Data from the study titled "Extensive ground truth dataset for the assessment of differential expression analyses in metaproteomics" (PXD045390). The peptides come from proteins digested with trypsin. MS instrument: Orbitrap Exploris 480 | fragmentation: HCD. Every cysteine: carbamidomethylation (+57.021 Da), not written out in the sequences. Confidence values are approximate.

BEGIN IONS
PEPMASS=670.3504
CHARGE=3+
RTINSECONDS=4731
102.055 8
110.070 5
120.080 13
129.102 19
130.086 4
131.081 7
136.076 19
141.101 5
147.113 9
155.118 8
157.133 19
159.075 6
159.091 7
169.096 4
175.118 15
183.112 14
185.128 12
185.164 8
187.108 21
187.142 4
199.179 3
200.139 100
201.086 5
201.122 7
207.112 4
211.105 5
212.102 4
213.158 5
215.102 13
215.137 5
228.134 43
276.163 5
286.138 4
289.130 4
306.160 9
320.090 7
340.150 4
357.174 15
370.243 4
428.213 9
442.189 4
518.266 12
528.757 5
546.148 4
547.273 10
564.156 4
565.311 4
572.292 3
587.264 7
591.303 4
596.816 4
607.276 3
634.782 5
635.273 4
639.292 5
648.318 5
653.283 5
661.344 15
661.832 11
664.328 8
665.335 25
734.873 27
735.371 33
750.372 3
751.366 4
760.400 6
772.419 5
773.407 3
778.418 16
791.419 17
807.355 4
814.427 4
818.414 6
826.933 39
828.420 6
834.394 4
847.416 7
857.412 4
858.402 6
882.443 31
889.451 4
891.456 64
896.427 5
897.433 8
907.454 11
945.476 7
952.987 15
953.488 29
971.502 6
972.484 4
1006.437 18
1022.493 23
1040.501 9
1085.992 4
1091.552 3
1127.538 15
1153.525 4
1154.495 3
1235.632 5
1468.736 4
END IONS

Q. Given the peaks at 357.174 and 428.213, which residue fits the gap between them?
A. Spacing 71.039 -> alanine (A), residue mass 71.037.

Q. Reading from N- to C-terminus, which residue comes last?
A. K, lysine.

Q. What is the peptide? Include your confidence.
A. NLEAIFETYRPKPSSEK (confident)

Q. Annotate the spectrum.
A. y1 147.113, y5 547.273, y7 772.419, y10++ 596.816, y11++ 661.344, y12 1468.736, y12++ 734.873, y13++ 791.419, y14++ 826.933, y15++ 891.456, b2 228.134, b3 357.174, b4 428.213, y1-H2O 129.102, y1-NH3 130.086, y14-NH3++ 818.414, y15-H2O++ 882.443, b2-NH3 211.105, b3-NH3 340.150, a2 200.139, internal-AI-CO 157.133, internal-AI 185.128, internal-EA 201.086, imm E 102.055, imm F 120.080, imm Y 136.076
Further peaks fit a co-eluting peptide: DVSSAFAM[Oxidation]EQIK (2+, m/z 671.32): b2 215.102, b6 607.276, y5 664.328, y6 735.371, y9 1040.501, y10 1127.538